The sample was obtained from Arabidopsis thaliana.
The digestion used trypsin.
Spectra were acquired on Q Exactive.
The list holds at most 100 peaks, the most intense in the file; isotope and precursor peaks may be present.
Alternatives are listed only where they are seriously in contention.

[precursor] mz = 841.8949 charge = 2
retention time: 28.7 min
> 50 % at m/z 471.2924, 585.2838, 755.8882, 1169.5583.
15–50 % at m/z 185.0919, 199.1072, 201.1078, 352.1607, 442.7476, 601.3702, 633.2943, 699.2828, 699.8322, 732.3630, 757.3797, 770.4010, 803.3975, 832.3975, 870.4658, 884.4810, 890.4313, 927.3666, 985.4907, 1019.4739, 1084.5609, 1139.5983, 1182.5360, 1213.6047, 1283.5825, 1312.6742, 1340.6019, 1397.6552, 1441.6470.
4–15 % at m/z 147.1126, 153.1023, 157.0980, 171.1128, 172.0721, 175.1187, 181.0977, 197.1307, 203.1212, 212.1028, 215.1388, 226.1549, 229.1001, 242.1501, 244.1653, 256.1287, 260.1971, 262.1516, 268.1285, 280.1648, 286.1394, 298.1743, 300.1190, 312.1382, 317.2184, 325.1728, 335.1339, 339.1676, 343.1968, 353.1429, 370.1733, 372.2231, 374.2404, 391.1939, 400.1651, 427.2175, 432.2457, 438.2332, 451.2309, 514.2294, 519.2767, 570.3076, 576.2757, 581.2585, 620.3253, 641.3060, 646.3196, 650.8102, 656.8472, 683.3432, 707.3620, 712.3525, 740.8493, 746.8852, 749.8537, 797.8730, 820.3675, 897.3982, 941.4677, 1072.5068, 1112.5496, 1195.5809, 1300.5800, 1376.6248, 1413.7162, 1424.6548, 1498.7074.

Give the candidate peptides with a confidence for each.
SPTPMPMGNPSDPNLK (firm, 99%)

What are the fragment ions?
y(1) (147.1126), a(2) (157.0980), b(2) (185.0919), y(2) (260.1971), b(3)-H2O (268.1285), b(3) (286.1394), int(PSD) (300.1190), y(3) (374.2404), int(PMGN) (400.1651), y(4) (471.2924), b(5) (514.2294), y(11)-H2O++ (576.2757), y(11)++ (585.2838), y(12)++ (650.8102), y(14)-H2O++ (740.8493), y(14)++ (749.8537), y(7) (770.4010), y(9) (941.4677), y(10) (1072.5068), y(11) (1169.5583), y(12)-NH3 (1283.5825), y(13) (1397.6552), y(14) (1498.7074)

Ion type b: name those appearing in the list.
b2, b3 and b5.

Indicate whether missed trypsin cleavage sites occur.
Zero.